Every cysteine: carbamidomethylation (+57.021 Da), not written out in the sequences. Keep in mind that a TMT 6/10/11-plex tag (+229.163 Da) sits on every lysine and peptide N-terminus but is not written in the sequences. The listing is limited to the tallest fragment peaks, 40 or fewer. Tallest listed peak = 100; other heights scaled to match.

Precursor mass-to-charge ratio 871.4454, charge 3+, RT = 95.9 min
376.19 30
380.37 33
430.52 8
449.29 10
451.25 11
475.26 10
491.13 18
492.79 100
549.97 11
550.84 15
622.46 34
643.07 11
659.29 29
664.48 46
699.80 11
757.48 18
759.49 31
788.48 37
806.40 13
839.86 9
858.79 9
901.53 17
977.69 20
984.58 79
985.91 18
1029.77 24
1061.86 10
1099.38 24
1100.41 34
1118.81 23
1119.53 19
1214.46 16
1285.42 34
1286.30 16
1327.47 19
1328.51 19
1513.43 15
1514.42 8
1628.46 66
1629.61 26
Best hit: TVNDELQANIWDPQHMDK (confidence 99%)
PTMs: only the fixed ones; Precursor mass error: +1.4 ppm; Matched intensity: 72%; Bonds covered: 12 of 17; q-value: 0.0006; Measured neutral mass: 2611.314 Da; Residues the ladder does not order: T1-D4, Q7-A8, P13-Q14
Fragment assignments:
376.19 y1
380.37 y4^2
451.25 b6^2
491.13 y2
492.79 y6^2
622.46 y3
659.29 b4
664.48 b10^2
699.80 y9^2
757.48 b11^2
759.49 y4
788.48 b5
901.53 b6
977.69 y14^2
984.58 y6
1061.86 b16^2
1099.38 y7
1100.41 b8
1118.81 b17^2
1214.46 b9
1285.42 y8
1286.30 y8 iso1
1327.47 b10
1328.51 b10 iso1

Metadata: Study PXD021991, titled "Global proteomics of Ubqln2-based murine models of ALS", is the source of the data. Species listed for the study: Homo sapiens and Mus musculus. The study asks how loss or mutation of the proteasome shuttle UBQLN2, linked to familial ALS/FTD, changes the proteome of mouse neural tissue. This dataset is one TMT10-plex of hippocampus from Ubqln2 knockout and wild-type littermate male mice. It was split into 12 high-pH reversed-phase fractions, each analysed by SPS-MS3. Experimental condition: material: hippocampus; tmt channels: Ubqln2 knockout and wild type littermates mixed; method: TMT10-plex SPS-MS3, Orbitrap Fusion; fraction: 2. Protease for the digest: trypsin. Peptide fragmentation: CID. Low-resolution MS/MS; allow 0.5 m/z on fragment masses.